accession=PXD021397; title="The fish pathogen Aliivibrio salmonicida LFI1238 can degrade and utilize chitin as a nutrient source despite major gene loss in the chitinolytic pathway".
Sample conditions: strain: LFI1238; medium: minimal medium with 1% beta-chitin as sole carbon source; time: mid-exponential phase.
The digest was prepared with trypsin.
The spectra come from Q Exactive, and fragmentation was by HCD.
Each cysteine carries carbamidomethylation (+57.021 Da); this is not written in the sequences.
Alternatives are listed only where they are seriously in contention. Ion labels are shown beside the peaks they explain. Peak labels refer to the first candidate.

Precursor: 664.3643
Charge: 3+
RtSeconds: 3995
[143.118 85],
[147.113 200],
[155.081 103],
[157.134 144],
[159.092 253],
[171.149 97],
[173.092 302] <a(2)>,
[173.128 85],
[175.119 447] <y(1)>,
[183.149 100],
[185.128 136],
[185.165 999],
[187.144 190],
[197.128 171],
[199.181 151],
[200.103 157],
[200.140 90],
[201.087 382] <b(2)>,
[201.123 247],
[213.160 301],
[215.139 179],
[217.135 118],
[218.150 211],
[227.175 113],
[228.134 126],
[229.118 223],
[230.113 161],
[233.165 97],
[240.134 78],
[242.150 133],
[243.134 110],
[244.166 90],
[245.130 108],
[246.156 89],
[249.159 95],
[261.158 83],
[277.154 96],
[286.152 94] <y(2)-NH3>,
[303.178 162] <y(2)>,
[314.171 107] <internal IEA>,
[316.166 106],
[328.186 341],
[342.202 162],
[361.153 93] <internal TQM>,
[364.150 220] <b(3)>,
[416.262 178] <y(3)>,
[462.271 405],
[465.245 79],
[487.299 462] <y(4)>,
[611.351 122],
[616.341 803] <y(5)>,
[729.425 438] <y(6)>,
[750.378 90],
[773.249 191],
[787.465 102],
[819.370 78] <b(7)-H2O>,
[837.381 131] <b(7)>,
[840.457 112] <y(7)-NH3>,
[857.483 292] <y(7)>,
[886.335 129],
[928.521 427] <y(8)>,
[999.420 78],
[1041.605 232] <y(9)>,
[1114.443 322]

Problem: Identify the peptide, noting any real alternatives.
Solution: AEYLTQMLLAQIEAIQR (fairly confident, 90%)

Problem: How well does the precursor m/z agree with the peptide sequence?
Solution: Error in ppm: +7.7 (calculated m/z 664.3592).

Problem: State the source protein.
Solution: Primosomal replication protein N (VSAL_I1127, B6EJ81), residues 74 to 90.